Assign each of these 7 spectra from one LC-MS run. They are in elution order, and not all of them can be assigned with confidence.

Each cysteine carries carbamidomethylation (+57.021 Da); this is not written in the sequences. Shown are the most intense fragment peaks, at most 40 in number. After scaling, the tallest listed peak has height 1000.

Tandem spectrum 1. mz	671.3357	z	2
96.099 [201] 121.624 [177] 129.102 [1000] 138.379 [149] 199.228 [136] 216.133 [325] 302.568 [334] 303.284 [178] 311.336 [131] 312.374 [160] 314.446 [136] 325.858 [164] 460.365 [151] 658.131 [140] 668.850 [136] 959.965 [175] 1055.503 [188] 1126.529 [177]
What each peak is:
- 216.133: b2
- 1126.529: y11
Candidates:
#1 KSRDHSGASGPSR, low

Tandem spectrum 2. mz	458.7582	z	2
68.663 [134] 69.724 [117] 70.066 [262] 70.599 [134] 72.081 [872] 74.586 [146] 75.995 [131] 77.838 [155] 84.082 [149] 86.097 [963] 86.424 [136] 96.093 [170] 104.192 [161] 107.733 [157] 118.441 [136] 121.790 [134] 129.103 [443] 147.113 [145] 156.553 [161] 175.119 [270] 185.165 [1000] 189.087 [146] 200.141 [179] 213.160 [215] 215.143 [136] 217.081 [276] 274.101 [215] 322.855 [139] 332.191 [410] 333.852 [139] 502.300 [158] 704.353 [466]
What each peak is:
- 72.081: immonium V
- 84.082: immonium K-NH3
- 86.097: immonium L/I
- 129.103: y1-H2O
- 147.113: y1
- 185.165: a2
- 213.160: b2
- 274.101: int. SDA
- 332.191: y3
- 502.300: y5
- 704.353: y7
Candidates:
#1 VLSDAVGQK, low

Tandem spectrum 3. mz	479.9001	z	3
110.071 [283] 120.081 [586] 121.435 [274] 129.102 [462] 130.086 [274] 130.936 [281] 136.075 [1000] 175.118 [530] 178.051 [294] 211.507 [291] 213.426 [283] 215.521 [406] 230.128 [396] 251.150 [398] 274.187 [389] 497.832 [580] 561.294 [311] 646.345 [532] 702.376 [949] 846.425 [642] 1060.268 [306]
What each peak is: -
Candidates: no peptide assigned

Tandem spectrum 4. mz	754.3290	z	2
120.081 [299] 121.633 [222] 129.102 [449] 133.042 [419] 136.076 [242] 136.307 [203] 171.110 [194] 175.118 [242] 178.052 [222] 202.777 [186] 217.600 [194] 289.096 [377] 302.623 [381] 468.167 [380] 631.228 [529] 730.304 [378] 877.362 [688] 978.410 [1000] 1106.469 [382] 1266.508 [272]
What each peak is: -
Candidates: not identified

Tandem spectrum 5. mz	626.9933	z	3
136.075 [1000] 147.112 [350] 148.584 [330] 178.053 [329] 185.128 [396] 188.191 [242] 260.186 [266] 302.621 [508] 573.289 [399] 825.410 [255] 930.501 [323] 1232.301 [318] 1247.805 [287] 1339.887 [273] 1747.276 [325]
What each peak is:
- 136.075: immonium Y
- 147.112: y1
- 185.128: b2
- 573.289: y5
- 930.501: y8
Candidates:
#1 LAYFPNDKPFIPDDVK, high
PTMs: none

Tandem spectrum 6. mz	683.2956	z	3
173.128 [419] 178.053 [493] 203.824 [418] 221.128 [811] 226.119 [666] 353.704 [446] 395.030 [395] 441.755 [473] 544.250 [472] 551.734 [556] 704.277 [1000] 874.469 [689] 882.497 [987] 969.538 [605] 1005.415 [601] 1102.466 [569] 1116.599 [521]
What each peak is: -
Candidates: unassigned

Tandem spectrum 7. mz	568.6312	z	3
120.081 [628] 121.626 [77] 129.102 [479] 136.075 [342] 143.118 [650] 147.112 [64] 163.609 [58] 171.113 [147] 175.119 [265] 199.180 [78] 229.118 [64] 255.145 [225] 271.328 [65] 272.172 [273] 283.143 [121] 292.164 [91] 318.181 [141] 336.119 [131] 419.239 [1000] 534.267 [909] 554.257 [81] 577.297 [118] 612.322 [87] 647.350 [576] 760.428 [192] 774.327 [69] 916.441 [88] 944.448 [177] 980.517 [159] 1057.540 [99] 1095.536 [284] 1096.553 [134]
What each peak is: -
Candidates: unidentified

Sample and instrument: Sample: Aspergillus brasiliensis CBS 101740. Shotgun proteomics compared Aspergillus brasiliensis conidia exposed to a high-fluence pulsed-light treatment (xenon lamp) with untreated conidia, to assess molecular alterations such as oxidative damage. Four biological replicates per condition, label-free. Experimental condition: strain: CBS 101740; material: conidia; treatment: untreated control; dose: 0 J/cm2. Peptides were produced with trypsin as the protease. The instrument used was Q Exactive HF.